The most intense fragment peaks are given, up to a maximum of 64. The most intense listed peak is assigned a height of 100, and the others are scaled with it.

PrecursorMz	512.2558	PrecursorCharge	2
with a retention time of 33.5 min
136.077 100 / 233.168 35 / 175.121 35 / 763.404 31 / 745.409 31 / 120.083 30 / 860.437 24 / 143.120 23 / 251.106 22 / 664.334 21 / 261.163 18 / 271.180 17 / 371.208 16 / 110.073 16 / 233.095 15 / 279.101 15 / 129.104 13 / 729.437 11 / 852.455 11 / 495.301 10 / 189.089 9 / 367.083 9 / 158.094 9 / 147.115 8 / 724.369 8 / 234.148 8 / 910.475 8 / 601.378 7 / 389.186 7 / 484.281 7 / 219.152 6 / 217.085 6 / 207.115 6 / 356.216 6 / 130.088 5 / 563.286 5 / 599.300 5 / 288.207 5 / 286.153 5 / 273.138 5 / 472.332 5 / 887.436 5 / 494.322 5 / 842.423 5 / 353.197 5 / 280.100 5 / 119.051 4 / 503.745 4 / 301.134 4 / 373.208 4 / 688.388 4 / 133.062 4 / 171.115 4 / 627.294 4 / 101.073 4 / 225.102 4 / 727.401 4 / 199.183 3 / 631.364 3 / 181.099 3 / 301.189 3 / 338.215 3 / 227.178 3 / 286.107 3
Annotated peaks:
147.115 → y1
234.148 → y2
371.208 → y3
631.364 → y5
688.388 → y6
745.409 → y7
373.208 → y7++
860.437 → y8
279.101 → b2
129.104 → y1-H2O
130.088 → y1-NH3
353.197 → y3-H2O
727.401 → y7-H2O
842.423 → y8-H2O
251.106 → a2
503.745 → precursor-NH3++
225.102 → internal-HS
233.168 → internal-FL-CO
261.163 → internal-FL
110.073 → Imm-H
120.083 → Imm-F
136.077 → Imm-Y
Candidates, best first:
1. YDGGFLHSK - almost certain, 99%
PTMs: none; Calculated mass: 1022.4821 Da; Explained intensity: 52%; Bonds covered: 7 of 8; Neutral mass: 1022.497 Da

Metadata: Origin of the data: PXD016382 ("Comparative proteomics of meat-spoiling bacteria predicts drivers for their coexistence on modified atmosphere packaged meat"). Sample conditions: material: bacterial cells; medium: meat simulation medium; time: exponential growth phase. Digestion enzyme: trypsin. Instrument used: Q Exactive HF-X. Fragmentation used: HCD.